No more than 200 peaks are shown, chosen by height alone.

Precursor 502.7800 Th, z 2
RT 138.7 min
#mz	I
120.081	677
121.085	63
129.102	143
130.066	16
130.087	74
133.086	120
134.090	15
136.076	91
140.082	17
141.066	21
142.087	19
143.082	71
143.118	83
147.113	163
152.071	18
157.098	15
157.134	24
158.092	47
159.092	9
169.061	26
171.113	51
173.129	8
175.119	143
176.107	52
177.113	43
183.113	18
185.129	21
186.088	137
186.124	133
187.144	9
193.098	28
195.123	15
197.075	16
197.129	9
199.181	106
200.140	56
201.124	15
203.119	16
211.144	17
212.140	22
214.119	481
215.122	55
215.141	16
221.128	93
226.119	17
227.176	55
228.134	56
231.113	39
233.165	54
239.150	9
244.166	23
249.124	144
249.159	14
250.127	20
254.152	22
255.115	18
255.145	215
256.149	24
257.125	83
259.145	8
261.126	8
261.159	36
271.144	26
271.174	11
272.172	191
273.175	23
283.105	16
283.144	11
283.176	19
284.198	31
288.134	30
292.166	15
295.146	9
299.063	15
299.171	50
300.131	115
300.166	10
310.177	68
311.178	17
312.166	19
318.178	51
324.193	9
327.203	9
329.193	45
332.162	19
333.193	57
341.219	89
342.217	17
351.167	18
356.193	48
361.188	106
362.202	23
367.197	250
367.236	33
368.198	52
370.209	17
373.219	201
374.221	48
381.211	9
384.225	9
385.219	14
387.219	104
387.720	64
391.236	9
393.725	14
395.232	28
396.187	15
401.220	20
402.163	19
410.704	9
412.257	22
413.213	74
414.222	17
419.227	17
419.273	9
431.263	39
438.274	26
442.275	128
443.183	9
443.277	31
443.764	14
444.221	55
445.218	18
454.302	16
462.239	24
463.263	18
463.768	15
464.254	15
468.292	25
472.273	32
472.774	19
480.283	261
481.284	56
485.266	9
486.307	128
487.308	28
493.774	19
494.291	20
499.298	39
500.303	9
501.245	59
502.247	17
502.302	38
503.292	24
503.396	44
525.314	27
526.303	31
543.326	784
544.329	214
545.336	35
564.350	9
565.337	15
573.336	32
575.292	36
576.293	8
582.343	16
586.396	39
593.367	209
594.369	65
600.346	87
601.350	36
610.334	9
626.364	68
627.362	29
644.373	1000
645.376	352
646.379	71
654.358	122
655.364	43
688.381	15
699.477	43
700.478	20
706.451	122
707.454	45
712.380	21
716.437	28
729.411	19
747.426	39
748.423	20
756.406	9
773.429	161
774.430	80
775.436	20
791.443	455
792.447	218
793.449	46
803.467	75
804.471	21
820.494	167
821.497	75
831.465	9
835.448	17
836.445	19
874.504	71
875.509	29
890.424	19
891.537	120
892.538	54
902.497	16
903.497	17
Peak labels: y1 175.119, y2 272.172, y3 373.219, y4 486.307, y5 543.326, y6 644.373, y7 791.443, b2 214.119, b3 361.188, b4 462.239, y1-NH3 158.092, y2-NH3 255.145, y3-NH3 356.193, y4-H2O 468.292, y5-H2O 525.314, y5-NH3 526.303, y6-H2O 626.364, y7-H2O 773.429, y7-H2O++ 387.219, y8-H2O++ 443.764, b4-H2O 444.221, a2 186.124, a3 333.193, precursor-H2O++ 493.774, int(GL-CO) 143.118, int(GL) 171.113, int(LT-CO) 187.144, int(LT-H2O) 197.129, int(LT) 215.141, int(FT-CO) 221.128, int(FT-H2O) 231.113, int(LF-CO) 233.165, int(FT) 249.124, int(LF) 261.159, int(LFTG) 419.227, immonium F 120.081, immonium F isotope 121.085, b2 isotope 215.122, int(FT) isotope 250.127, y2-NH3 isotope 256.149, y2 isotope 273.175, y3 isotope 374.221, y7-H2O++ isotope 387.720, y4 isotope 487.308, y5 isotope 544.329, y5 2nd isotope 545.336, y6-H2O isotope 627.362, y6 isotope 645.376, y6 2nd isotope 646.379, y7-H2O isotope 774.430, y7-H2O 2nd isotope 775.436, y7 isotope 792.447, y7 2nd isotope 793.449
ID: [Carbamyl]-GLFTGLTPR 99%
Modifications: carbamylation on the N-terminus; Monoisotopic mass: 1003.5451 Da; Mass error: +0.4 ppm; Share of listed intensity explained: 55%; Bonds covered: 7 of 8; Taxon: Homo sapiens; Measured neutral mass: 1003.545 Da; Stretches of unproven order: G1-L2

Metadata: Organism: Homo sapiens. Sample details: run type: fraction series; strain: HEK293; material: cells; dose: 250 µg peptide; fraction: 05. Digestion was done with trypsin. Peptides were fragmented with HCD.